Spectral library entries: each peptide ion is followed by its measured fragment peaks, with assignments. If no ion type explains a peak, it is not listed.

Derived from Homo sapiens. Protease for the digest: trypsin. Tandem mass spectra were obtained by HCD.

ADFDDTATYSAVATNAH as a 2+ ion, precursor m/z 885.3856
  peak 110.07 / 611 = immonium H
  peak 120.08 / 645 = immonium F
  peak 156.08 / 648 = y1
  peak 258.14 / 301 = int SAV
  peak 378.13 / 399 = int DFD
  peak 442.21 / 318 = y4
  peak 513.24 / 862 = y5
  peak 612.31 / 362 = y6
  peak 683.34 / 399 = y7
  peak 770.38 / 702 = y8
  peak 933.44 / 553 = y9
  peak 1034.49 / 999 = y10
  peak 1105.52 / 521 = y11
  peak 1206.56 / 289 = y12
Confidence in the match: 99%

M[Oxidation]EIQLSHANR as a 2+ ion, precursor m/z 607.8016
  peak 110.07 / 172 = immonium H
  peak 175.12 / 190 = y1
  peak 213.09 / 118 = b2-CH4SO
  peak 242.15 / 146 = int IQ
  peak 249.09 / 288 = a2
  peak 259.07 / 150 = b2-H2O
  peak 277.09 / 564 = b2
  peak 289.16 / 112 = y2
  peak 326.17 / 154 = b3-CH4SO
  peak 360.20 / 228 = y3
  peak 362.17 / 67 = a3
  peak 372.16 / 64 = b3-H2O
  peak 390.17 / 623 = b3
  peak 404.71 / 106 = y7-NH3^2
  peak 413.22 / 64 = y7^2
  peak 469.76 / 234 = y8^2
  peak 497.26 / 305 = y4
  peak 518.23 / 120 = b4
  peak 575.80 / 512 = prec-CH4SO^2
  peak 584.29 / 819 = y5
  peak 697.38 / 691 = y6
  peak 807.43 / 67 = y7-H2O
  peak 808.41 / 170 = y7-NH3
  peak 825.43 / 999 = y7
  peak 938.52 / 404 = y8
Confidence in the match: 99%

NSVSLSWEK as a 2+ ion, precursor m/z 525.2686
  peak 129.10 / 638 = y1-H2O
  peak 130.09 / 394 = y1-NH3
  peak 147.11 / 712 = y1
  peak 159.09 / 321 = immonium W
  peak 174.09 / 373 = a2
  peak 202.08 / 330 = b2
  peak 283.14 / 211 = b3-H2O
  peak 301.15 / 170 = b3
  peak 549.27 / 304 = y4
  peak 662.35 / 154 = y5
  peak 749.38 / 999 = y6
  peak 848.45 / 355 = y7
Confidence in the match: 99%

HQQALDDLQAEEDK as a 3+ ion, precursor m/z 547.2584
  peak 101.07 / 226 = immonium Q
  peak 102.06 / 865 = immonium E
  peak 110.07 / 496 = immonium H
  peak 129.10 / 378 = y1-H2O
  peak 130.09 / 254 = y1-NH3
  peak 147.11 / 510 = y1
  peak 201.09 / 199 = int AE
  peak 242.15 / 253 = int LQ
  peak 262.14 / 355 = y2
  peak 266.13 / 258 = b2
  peak 373.18 / 205 = y3-H2O
  peak 394.18 / 272 = b3
  peak 448.20 / 265 = b4-NH3
  peak 465.22 / 759 = b4
  peak 520.23 / 215 = y4
  peak 578.31 / 290 = b5
  peak 591.26 / 754 = y5
  peak 702.30 / 487 = y6-NH3
  peak 719.32 / 336 = y6
  peak 808.36 / 999 = b7
Confidence in the match: 99%